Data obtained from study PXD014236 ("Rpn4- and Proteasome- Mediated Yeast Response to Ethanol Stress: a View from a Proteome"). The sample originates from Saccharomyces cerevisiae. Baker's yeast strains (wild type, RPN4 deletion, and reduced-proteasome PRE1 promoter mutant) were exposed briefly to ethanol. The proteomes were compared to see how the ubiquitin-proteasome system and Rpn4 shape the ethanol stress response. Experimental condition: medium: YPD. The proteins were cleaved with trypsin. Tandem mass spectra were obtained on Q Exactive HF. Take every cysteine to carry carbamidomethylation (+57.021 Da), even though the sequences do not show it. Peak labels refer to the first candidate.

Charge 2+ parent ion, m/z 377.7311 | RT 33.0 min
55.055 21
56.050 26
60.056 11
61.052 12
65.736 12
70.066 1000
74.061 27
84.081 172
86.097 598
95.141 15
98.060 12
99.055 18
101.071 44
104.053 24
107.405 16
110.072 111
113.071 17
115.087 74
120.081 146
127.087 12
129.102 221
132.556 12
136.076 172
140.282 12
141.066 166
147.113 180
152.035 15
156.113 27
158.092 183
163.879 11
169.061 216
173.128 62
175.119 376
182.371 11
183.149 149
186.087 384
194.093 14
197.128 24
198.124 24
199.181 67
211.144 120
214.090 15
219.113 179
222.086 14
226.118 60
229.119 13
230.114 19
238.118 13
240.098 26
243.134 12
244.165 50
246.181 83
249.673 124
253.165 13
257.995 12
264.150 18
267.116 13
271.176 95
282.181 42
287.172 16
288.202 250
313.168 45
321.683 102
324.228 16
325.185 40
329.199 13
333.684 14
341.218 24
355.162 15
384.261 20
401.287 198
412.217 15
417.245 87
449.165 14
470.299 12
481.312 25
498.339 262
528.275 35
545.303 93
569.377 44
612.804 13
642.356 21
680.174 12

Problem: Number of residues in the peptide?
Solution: Peptide length = 7 residues.

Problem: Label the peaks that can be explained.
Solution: 175.119 y1 +R, 288.202 y2 +I, 401.287 y3 +L, 498.339 y4 +P, 249.673 y4(2+), 569.377 y5 +A, 186.087 b2 +AN, 271.176 y2-17, 384.261 y3-17, 481.312 y4-17, 169.061 b2-17, 240.098 b3-17, 158.092 a2, 183.149 int. PL-28, 211.144 int. PL, 282.181 int. APL, 324.228 int. PLI, 70.066 Imm-P, 86.097 Imm-L/I

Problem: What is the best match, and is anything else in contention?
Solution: ANAPLIR
Probability: 98%

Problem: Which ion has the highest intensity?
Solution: m/z 70.066: Imm-P, the immonium ion of proline.

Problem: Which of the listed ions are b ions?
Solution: b2.

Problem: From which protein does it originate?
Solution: Ribosomal RNA-processing protein 12 (RRP12, Q12754), residues 123 to 129.

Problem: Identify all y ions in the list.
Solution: y1, y2, y3, y4 and y5.